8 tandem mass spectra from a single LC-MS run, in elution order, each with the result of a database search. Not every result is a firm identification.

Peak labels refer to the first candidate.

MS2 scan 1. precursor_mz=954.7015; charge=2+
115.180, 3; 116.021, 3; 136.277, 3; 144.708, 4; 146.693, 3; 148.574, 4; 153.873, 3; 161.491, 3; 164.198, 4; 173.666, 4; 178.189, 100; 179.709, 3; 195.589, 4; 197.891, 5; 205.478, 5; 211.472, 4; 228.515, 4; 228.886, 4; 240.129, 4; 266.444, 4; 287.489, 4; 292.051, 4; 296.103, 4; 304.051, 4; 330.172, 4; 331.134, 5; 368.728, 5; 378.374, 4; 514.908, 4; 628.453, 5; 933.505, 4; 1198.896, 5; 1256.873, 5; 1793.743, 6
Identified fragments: -
Candidates: unassigned

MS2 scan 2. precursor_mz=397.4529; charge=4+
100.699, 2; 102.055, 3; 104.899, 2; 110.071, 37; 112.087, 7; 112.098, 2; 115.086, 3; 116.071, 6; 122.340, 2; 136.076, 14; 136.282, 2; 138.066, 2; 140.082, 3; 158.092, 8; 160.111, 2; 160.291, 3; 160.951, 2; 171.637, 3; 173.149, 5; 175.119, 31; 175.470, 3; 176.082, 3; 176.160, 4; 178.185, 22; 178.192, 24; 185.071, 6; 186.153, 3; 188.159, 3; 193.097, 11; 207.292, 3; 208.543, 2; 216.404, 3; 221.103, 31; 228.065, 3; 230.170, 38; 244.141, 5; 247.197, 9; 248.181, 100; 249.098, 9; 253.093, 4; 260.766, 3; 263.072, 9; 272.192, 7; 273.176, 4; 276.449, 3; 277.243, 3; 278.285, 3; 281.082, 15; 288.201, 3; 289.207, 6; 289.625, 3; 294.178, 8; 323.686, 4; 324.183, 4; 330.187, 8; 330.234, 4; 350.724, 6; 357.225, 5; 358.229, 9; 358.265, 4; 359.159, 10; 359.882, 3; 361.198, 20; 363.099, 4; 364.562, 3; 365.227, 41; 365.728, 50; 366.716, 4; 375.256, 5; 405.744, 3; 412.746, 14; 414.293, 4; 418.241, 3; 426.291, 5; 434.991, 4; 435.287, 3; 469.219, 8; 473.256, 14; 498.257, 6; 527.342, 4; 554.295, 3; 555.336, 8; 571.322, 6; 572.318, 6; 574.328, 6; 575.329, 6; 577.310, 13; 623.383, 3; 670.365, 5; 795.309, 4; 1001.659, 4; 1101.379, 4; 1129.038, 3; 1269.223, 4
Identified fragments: -
Candidates: unknown

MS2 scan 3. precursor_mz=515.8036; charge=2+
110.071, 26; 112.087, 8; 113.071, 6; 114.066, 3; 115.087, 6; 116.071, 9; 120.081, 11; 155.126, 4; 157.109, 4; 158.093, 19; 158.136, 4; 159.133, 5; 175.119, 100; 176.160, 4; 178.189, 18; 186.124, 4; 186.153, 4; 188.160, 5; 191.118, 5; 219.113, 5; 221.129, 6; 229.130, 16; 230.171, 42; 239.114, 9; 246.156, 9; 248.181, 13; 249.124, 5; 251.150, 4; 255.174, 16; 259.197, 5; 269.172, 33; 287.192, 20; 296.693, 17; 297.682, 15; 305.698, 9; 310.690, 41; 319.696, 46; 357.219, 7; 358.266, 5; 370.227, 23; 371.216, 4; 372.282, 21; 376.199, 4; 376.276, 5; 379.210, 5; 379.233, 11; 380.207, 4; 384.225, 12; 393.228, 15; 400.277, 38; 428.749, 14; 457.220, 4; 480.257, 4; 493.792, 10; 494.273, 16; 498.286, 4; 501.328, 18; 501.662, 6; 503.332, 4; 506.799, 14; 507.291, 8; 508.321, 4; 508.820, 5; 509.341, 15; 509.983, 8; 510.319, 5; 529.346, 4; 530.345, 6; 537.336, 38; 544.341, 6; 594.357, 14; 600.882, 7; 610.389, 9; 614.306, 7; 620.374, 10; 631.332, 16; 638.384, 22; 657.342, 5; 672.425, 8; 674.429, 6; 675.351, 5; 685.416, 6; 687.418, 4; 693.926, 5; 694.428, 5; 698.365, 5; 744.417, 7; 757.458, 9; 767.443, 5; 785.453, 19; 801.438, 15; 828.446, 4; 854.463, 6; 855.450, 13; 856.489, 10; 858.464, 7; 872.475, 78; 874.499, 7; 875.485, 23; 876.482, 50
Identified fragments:
175.119  y1
246.156  y2
393.228  y3
494.273  y4
631.332  y5
744.417  y6
287.192  b1
400.277  b2
537.336  b3
638.384  b4
319.696  b4^2
785.453  b5
856.489  b6
428.749  b6^2
157.109  y1-H2O
158.093  y1-NH3
229.130  y2-NH3
376.199  y3-NH3
614.306  y5-NH3
620.374  b4-H2O
310.690  b4-H2O^2
767.443  b5-H2O
384.225  b5-H2O^2
259.197  a1
372.282  a2
509.341  a3
610.389  a4
757.458  a5
506.799  p-H2O^2
507.291  p-NH3^2
191.118  int(FA-CO)
219.113  int(FA)
221.129  int(TF-CO)
239.114  int(HT)
249.124  int(TF)
251.150  int(LH)
457.220  int(HTFA)
110.071  immonium H
112.087  immonium R-NH3
120.081  immonium F
230.171  cleaved tag
Candidates:
#1 [+229.1629]-GLHTFAR, probability 0.99
PTMs: a TMT 6/10/11-plex tag on the N-terminus; Theoretical neutral mass: 1029.5923 Da; Precursor mass error: +0.4 ppm; Intensity explained: 54%; Cleavages seen: 6 of 6; Species: Homo sapiens; Order taken from the database: none

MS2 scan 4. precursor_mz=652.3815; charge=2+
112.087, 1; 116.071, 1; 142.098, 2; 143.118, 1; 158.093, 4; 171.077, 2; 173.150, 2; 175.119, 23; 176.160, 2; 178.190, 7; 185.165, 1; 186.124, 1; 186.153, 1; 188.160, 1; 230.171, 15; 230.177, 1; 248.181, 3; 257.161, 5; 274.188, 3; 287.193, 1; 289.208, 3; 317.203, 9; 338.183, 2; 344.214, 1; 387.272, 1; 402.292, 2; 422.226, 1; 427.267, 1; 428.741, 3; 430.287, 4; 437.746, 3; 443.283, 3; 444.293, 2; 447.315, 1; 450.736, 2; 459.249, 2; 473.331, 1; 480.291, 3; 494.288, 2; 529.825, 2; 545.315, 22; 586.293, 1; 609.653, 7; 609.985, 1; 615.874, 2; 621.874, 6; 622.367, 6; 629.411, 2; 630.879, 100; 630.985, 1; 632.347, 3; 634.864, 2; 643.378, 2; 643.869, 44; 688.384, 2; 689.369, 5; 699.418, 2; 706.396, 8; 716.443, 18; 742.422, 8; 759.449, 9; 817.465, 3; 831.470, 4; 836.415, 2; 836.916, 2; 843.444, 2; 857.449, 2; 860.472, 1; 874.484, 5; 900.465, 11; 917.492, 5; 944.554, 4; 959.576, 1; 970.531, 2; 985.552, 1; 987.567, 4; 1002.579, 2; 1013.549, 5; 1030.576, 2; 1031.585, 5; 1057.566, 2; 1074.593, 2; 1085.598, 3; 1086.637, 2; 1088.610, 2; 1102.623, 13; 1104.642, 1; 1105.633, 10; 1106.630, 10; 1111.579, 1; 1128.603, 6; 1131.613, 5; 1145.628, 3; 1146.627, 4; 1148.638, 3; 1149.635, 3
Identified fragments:
175.119  y1
274.188  y2
430.287  y3
759.449  y6
987.567  y8
494.288  y8^2
317.203  b1
545.315  b3
632.347  b4
1030.576  b7
158.093  y1-NH3
257.161  y2-NH3
742.422  y6-NH3
970.531  y8-NH3
1013.549  b7-NH3
289.208  a1
1002.579  a7
643.378  p-H2O^2
643.869  p-NH3^2
112.087  immonium R-NH3
230.171  cleaved tag
Candidates:
#1 [+229.1629]-SDLSELRVR, probability 0.65

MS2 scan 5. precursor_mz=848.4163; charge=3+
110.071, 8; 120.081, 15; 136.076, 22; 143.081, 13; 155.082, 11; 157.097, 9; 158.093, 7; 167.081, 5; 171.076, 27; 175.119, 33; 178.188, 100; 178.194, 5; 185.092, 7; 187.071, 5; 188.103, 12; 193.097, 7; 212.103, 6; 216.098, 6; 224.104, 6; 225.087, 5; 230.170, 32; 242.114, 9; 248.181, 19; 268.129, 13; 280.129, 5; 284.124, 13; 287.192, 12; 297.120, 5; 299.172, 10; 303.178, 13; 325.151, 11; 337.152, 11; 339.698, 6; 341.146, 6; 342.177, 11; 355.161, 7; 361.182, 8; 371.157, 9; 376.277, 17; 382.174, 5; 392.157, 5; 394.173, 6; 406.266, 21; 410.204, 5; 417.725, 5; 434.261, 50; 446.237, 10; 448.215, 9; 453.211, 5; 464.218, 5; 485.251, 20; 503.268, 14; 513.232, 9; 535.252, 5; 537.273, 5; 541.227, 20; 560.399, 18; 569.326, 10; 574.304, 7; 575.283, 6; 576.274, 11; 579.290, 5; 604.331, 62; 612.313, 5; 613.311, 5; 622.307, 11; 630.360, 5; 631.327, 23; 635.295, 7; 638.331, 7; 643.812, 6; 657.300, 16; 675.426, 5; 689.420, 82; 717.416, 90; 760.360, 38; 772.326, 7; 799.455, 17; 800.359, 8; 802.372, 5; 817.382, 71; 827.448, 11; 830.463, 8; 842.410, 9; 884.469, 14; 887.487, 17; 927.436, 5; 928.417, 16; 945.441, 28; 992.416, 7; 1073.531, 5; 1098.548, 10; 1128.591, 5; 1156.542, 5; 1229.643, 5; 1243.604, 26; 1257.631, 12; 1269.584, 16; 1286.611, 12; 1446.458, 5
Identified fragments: -
Candidates: no reliable match

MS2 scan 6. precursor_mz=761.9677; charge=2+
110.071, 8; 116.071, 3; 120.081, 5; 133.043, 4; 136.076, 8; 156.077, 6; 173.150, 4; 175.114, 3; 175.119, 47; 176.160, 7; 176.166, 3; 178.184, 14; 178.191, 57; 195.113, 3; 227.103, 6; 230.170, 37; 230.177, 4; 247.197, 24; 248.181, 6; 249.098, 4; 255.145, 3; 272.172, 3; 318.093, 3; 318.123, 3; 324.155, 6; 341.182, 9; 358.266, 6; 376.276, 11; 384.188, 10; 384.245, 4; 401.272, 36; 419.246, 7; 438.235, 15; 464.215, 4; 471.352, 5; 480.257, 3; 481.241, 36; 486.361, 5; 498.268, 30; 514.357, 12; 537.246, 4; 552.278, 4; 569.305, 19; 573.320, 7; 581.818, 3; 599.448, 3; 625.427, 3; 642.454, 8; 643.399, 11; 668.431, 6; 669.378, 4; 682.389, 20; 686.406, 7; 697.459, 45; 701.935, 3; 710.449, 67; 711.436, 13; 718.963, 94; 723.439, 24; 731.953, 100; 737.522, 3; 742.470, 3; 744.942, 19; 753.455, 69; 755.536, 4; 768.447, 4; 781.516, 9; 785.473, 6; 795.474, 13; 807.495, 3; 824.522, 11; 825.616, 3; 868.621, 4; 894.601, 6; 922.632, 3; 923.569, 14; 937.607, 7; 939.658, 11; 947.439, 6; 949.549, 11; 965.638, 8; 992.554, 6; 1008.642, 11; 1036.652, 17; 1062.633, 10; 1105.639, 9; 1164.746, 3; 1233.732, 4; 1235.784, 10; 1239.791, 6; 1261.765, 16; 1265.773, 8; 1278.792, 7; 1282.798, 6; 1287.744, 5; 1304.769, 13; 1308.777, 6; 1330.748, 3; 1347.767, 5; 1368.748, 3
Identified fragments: -
Candidates: no reliable match

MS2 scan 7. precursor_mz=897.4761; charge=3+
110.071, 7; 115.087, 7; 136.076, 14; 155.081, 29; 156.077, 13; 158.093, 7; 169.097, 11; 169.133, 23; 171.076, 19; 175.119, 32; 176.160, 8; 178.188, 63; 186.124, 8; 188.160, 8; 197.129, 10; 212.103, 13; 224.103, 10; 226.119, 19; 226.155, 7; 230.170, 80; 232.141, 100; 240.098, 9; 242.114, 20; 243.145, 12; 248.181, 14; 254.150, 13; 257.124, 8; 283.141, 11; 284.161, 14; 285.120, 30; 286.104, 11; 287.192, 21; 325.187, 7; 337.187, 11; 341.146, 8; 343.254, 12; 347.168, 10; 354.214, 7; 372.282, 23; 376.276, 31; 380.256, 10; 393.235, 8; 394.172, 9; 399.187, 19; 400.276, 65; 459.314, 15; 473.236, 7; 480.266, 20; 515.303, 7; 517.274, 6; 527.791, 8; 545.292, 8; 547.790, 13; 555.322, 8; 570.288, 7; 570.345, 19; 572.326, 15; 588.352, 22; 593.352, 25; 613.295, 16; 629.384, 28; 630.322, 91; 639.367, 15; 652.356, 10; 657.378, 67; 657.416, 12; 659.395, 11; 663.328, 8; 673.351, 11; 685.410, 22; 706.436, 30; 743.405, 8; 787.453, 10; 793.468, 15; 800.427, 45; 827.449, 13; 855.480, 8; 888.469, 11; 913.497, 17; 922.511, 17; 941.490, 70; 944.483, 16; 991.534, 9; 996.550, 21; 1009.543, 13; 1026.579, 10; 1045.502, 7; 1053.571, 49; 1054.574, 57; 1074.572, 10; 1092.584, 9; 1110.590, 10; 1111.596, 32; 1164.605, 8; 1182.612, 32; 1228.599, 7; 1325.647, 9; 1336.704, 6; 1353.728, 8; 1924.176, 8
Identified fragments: -
Candidates: no reliable match

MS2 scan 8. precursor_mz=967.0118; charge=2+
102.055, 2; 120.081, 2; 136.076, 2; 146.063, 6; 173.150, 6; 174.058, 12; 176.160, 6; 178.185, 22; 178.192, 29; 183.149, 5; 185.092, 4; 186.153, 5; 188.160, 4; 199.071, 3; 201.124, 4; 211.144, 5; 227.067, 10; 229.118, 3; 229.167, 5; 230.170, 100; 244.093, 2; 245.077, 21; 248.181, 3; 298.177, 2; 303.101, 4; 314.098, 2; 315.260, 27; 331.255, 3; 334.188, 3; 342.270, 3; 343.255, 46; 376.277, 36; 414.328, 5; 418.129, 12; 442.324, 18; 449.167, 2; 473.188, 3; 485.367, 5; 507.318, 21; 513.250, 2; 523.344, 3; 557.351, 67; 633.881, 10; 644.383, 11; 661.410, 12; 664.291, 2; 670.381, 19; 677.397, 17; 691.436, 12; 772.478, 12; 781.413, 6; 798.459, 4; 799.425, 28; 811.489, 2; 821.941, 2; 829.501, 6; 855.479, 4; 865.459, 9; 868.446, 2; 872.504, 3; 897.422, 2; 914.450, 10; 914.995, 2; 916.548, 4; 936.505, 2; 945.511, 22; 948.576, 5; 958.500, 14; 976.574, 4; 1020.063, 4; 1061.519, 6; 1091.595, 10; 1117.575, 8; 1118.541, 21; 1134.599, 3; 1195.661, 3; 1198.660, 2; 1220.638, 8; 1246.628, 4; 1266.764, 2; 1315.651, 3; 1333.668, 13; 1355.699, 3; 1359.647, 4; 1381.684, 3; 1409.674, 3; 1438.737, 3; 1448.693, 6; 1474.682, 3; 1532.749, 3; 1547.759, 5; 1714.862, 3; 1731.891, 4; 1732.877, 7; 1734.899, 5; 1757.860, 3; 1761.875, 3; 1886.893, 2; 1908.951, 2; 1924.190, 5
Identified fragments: -
Candidates: unidentified

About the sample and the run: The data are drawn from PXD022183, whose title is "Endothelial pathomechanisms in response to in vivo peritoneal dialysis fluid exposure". Sampled organism(s): Homo sapiens. The study examines how exposure to conventional glucose-based peritoneal dialysis fluid changes the proteome of peritoneal vascular endothelium. Omental arterioles were micro-dissected from biopsies of children on peritoneal dialysis and of age-matched controls with normal renal function, then compared by TMT multiplexed proteomics; a parallel in vitro endothelial cell model tested dialysis fluid with and without alanyl-glutamine. The proteins underwent trypsin digestion. The instrument in this experiment was Q Exactive; ions were fragmented by HCD.